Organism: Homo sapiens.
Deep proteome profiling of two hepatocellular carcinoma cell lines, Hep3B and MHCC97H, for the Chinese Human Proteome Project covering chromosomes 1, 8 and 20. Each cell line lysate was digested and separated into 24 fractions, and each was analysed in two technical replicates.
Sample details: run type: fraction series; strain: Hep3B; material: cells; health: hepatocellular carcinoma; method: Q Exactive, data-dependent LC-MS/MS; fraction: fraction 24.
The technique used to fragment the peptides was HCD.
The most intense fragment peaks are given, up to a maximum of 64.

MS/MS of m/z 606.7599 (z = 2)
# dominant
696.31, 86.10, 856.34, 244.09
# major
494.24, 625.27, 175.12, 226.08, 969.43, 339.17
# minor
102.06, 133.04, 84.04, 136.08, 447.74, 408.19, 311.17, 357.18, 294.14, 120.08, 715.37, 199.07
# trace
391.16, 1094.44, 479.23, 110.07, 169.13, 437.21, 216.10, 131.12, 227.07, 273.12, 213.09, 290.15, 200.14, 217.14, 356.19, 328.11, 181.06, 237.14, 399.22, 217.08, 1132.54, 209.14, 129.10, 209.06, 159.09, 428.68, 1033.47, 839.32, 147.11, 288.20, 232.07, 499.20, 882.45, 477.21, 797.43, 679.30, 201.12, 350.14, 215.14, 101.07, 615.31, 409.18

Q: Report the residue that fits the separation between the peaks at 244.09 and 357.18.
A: The residue matching the gap of 113.09 is leucine or isoleucine (L/I), residue mass 113.08.

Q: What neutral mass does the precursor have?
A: First m/z − 1.00728, then × 2: 1211.505 Da.

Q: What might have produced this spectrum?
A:
1. ENLC(cam)AMGFDR: 0.99

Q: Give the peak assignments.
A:
84.04  E-H2O immonium
86.10  L/I immonium
102.06  a1
120.08  F immonium
133.04  C(cam) immonium
175.12  y1
216.10  a2
226.08  b2-H2O
227.07  b2-NH3
232.07  int(C(cam)A)
244.09  b2
273.12  y2-NH3
290.15  y2
339.17  b3-H2O
357.18  b3
428.68  y7^2+
437.21  y3
477.21  y4-NH3
494.24  y4
499.20  b4-H2O
625.27  y5
696.31  y6
839.32  y7-NH3
856.34  y7
969.43  y8

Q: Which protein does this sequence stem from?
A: Ubiquitin-conjugating enzyme E2 K (UBE2K, P61086), residues 167 to 176.

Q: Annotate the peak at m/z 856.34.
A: What appears at m/z 856.34 is y7, namely the last 7 residues (CAMGFDR), charge 1+.